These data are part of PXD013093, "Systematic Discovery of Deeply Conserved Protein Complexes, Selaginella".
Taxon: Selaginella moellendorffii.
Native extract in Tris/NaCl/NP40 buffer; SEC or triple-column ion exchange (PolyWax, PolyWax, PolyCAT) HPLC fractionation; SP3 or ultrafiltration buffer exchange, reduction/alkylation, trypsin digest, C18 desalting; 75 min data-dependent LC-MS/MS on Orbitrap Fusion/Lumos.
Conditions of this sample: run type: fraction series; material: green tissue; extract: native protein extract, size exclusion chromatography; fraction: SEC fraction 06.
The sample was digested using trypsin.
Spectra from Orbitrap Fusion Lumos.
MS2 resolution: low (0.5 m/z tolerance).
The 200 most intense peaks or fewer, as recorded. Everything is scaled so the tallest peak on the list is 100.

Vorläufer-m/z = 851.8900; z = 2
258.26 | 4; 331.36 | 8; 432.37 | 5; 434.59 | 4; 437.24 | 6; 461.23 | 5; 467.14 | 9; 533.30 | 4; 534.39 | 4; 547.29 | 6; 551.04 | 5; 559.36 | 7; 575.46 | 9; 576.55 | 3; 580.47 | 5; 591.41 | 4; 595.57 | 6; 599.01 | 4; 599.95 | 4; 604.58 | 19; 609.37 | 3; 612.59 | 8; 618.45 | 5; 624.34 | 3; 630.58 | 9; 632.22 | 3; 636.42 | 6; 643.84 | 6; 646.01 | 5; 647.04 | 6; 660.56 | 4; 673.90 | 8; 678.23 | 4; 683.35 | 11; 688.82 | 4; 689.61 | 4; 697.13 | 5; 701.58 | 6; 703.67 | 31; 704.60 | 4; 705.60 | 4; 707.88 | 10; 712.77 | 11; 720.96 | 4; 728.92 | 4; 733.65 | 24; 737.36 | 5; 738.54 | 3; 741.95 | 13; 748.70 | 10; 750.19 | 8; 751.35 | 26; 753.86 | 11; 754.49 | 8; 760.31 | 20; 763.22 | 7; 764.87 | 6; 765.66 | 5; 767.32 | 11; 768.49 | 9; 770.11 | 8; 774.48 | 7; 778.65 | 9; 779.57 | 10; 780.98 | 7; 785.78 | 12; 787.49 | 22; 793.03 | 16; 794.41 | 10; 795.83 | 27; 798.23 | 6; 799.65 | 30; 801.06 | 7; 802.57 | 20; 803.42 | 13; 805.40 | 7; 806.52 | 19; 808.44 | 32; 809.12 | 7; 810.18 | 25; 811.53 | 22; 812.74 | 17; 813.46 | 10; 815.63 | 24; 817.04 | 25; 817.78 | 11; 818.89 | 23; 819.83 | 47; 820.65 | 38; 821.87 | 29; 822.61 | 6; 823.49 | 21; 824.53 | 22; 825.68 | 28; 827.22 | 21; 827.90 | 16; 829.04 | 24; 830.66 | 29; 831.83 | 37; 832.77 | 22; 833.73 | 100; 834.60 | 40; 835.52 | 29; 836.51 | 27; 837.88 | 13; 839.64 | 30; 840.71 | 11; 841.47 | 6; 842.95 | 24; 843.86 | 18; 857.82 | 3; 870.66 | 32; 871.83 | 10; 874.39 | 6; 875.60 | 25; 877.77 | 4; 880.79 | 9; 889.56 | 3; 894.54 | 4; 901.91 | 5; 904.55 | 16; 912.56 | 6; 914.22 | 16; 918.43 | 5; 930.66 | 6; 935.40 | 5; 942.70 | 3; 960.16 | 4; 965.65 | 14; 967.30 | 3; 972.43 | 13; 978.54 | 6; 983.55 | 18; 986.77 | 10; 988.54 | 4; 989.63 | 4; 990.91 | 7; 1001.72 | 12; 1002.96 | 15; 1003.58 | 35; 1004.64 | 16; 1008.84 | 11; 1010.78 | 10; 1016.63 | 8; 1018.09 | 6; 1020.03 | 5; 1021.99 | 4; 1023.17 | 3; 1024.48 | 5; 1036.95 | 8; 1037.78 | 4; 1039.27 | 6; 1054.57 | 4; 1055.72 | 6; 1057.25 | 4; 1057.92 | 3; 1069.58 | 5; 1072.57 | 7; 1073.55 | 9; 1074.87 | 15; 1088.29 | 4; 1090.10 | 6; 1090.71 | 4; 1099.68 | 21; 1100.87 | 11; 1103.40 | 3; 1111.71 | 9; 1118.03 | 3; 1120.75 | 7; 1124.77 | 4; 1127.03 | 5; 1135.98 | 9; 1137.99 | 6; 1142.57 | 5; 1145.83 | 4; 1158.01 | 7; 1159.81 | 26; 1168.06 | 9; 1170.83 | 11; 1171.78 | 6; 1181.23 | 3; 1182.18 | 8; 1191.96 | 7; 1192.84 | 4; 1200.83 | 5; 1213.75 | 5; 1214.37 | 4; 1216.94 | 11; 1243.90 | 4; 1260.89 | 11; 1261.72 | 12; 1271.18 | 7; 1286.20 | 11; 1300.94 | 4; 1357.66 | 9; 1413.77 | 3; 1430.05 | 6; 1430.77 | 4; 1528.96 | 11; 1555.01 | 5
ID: LAEETSAMHEATAGER
ID confidence: 99%
Other possibilities: none found
PTMs: none
Theoretical neutral mass: 1701.7628 Da
Precursor error: +1.5 ppm
Matched intensity: 18%
Backbone bonds with an ion: 11 of 15
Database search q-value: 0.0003
Source protein: Uncharacterized protein (SELMODRAFT_425597, D8STM0)
Position in protein: 740-755
Order not fixed by the main ion series: S6-A7, A13-E15
Fragment annotation: 833.73 b8, 834.60 b8 13C, 870.66 y8, 795.83 y15²⁺, 1159.81 y11, 815.63 b8-H2O, 733.65 y7, 1099.68 b10, 760.31 y14²⁺, 604.58 y6, 1001.72 y9, 1528.96 b15, 1170.83 b11, 1260.89 y12, 1100.87 b10 13C, 871.83 y8 13C, 1171.78 b11 13C, 1055.72 y10-NH3, 432.37 y4